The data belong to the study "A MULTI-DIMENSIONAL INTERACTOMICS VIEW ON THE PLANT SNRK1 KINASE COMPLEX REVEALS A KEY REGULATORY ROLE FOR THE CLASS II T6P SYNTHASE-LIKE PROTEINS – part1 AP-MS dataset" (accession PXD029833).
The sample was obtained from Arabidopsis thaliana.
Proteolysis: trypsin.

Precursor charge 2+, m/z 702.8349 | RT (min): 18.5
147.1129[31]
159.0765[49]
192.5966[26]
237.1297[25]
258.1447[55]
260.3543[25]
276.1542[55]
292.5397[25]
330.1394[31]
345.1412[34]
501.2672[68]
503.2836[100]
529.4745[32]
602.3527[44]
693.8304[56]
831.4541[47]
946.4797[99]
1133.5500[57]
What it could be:
1) SANGEDTQVNIEK - 99%
Modified residues: none; Observed mass: 1403.655 Da
Explained peaks:
y(1): 147.1129
b(2): 159.0765
y(2)-H2O: 258.1447
y(2): 276.1542
b(4): 330.1394
int DTQ: 345.1412
y(4): 503.2836
y(5): 602.3527
precursor-H2O 2+: 693.8304
y(7): 831.4541
y(8): 946.4797